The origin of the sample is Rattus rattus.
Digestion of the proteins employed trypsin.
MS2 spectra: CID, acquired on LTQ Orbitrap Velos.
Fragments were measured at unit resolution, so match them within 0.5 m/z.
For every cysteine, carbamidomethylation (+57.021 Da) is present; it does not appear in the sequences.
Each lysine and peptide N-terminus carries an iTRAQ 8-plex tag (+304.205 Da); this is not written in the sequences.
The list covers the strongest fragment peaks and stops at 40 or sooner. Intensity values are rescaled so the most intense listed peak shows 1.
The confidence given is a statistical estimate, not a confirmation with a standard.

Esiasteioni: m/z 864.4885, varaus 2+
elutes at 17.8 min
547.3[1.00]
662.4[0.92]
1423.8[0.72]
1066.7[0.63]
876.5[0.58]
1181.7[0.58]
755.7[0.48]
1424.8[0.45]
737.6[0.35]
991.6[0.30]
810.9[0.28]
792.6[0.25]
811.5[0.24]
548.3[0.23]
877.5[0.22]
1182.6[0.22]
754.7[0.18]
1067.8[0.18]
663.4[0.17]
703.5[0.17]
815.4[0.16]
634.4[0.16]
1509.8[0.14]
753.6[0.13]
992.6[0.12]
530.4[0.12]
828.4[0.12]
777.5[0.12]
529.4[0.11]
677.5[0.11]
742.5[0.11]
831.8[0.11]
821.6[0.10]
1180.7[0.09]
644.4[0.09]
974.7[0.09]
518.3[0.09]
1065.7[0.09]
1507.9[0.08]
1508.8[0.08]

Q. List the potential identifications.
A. KDVDDATLSR (prob. 99%)

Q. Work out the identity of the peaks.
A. 529.4 y5-H2O, 530.4 y5-NH3, 547.3 y5, 548.3 y5 M+1, 644.4 y6-H2O, 662.4 y6, 663.4 y6 M+1, 677.5 b7(2+), 737.6 b1, 777.5 y7, 876.5 y8, 877.5 y8 M+1, 991.6 y9, 992.6 y9 M+1, 1066.7 b4, 1067.8 b4 M+1, 1181.7 b5, 1182.6 b5 M+1

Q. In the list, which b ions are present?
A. b1, b4, b5 and b7.

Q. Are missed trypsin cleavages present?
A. The missed-cleavage count is 1, with no cut after K1.